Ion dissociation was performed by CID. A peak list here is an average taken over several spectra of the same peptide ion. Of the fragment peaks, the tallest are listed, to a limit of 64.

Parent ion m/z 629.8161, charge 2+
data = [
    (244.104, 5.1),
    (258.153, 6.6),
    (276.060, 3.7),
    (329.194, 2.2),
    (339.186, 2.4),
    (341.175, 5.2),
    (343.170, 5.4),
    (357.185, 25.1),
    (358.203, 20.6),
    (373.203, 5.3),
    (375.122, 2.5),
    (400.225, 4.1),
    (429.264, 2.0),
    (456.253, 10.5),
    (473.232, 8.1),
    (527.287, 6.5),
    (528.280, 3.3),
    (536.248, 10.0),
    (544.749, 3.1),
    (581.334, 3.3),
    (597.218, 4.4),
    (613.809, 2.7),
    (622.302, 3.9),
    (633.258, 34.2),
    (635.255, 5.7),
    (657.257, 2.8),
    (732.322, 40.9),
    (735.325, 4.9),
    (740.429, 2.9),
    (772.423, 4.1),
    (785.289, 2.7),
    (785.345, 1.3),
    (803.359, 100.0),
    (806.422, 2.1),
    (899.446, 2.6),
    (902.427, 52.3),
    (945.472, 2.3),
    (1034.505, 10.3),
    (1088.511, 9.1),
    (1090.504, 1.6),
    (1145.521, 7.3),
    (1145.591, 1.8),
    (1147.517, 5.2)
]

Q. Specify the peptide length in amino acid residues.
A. 11 residues long.

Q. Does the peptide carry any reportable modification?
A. Yes - carbamidomethylation on C7.

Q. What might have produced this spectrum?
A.
1. LGWVAVC[Carbamidomethyl]DPNK (high, 99%)

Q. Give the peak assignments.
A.
* 803.359 = y7
* 902.427 = y8
* 732.322 = y6
* 633.258 = y5
* 357.185 = b3
* 358.203 = y3
* 456.253 = b4
* 536.248 = y9-17(2+)
* 1088.511 = y9
* 473.232 = y4
* 1145.521 = y10
* 527.287 = b5
* 343.170 = int. GWV
* 341.175 = y3-17
* 244.104 = int. GW
* 276.060 = int. C[Carbamidomethyl]D
* 544.749 = y9(2+)
* 375.122 = int. VC[Carbamidomethyl]D
* 329.194 = a3
* 785.345 = y7-18

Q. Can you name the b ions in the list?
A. b3, b4 and b5.

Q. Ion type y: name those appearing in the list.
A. y3, y4, y5, y6, y7, y8, y9 and y10.

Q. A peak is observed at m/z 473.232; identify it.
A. m/z 473.232 is labelled y4, which refers to the last 4 residues (DPNK), charge 1+.